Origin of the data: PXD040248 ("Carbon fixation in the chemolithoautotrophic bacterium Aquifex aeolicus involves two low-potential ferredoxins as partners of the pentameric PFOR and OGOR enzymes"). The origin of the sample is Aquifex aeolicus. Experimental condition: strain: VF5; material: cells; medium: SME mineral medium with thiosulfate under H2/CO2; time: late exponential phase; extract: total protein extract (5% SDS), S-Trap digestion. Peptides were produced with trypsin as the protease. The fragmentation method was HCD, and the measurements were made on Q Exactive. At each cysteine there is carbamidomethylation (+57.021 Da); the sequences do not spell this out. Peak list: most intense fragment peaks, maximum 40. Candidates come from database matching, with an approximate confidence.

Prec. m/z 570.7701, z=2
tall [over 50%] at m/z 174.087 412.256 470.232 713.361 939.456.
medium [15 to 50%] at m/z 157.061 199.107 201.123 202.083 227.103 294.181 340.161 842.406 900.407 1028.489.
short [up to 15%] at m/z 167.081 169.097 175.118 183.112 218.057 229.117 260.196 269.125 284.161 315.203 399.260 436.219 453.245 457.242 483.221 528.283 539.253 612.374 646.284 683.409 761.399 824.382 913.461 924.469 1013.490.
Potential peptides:
1) NSPEGQAYFK [99%]
PTMs: none; Elemental formula: C51H73N13O17; Intensity explained: 53%; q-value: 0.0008; From protein: tRNA-splicing ligase RtcB (rtcB, O66450); Position in protein: 276-285; Taxon: Aquifex aeolicus; Specificity: one end was not made by the enzyme; Residues the ladder does not order: N1-S2, G5-Q6, F9-K10
Ion assignments: 174.087 a2, 199.107 internal-PE-CO, 202.083 b2, 227.103 internal-PE, 294.181 y2, 457.242 y3, 470.232 y8(2+), 483.221 internal-PEGQA, 528.283 y4, 646.284 internal-PEGQAY, 713.361 y6, 842.406 y7, 939.456 y8